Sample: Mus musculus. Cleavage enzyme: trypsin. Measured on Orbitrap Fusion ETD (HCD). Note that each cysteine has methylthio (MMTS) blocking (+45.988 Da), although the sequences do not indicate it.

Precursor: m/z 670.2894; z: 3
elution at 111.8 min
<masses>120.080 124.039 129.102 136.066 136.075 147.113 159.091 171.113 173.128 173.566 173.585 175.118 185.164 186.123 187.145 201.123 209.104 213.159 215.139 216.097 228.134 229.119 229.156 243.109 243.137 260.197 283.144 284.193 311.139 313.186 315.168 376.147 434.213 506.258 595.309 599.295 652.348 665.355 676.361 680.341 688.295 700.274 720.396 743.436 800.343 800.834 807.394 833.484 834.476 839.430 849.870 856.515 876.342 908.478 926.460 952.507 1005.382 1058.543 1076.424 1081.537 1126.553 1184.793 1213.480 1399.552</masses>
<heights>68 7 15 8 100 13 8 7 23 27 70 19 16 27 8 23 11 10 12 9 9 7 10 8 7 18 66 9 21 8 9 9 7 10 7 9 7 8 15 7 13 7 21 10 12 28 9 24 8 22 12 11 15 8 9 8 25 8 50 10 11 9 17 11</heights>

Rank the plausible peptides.
YFVSIDAHAEECFFER (confidence 0.99)

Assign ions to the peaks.
120.080 (F immonium), 136.075 (Y immonium), 175.118 (y1), 283.144 (a2), 311.139 (b2), 700.274 (y11²⁺), 800.343 (y13²⁺), 849.870 (y14²⁺), 876.342 (y6), 1005.382 (y7), 1076.424 (y8), 1213.480 (y9), 1399.552 (y11)

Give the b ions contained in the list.
b2.

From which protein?
Transmembrane emp24 domain-containing protein 2 (Tmed2, Q9R0Q3), residues 21 to 36.